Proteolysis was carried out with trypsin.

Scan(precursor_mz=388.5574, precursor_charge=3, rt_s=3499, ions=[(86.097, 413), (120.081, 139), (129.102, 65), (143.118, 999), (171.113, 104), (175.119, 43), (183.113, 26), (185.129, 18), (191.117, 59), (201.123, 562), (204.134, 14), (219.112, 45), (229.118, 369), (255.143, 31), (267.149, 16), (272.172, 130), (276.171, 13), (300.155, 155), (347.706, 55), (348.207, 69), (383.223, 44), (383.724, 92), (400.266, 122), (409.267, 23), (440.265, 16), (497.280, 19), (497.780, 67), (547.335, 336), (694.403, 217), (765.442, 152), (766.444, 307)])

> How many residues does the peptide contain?
10 residues.

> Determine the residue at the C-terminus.
Arginine, symbol R.

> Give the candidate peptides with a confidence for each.
1. GIDLAFFKPR: very strong

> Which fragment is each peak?
175.119 is y1 | 272.172 is y2 | 400.266 is y3 | 547.335 is y4 | 694.403 is y5 | 347.706 is y5²⁺ | 765.442 is y6 | 383.223 is y6²⁺ | 497.280 is y8²⁺ | 171.113 is b2 | 255.143 is y2-NH3 | 143.118 is a2 | 185.129 is internal LA | 191.117 is internal AF-CO | 201.123 is internal ID-CO | 219.112 is internal AF | 229.118 is internal ID | 276.171 is internal FK | 300.155 is internal DLA | 86.097 is imm(L/I) | 120.081 is imm(F)